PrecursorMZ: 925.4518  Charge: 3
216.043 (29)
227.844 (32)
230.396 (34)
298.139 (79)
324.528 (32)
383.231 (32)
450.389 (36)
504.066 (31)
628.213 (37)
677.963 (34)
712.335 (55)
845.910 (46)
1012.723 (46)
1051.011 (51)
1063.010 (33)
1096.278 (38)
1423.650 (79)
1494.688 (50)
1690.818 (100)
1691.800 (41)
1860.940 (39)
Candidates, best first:
1. MQELTAPEALPVAPVSNETNPGEHSR - low
Peak assignments:
1690.82 y16
298.14 int APE
1423.65 y13
712.34 y13++
1051.01 y20++
1494.69 y14
845.91 y16++
383.23 int LTAP

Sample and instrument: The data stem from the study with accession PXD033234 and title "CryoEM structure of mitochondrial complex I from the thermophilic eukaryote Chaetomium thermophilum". Sampled organism(s): Thermochaetoides thermophila. Conditions of this sample: material: purified mitochondrial complex I. The enzyme used for digestion was trypsin. Fragmentation was carried out by HCD, with Orbitrap Fusion Lumos as the instrument.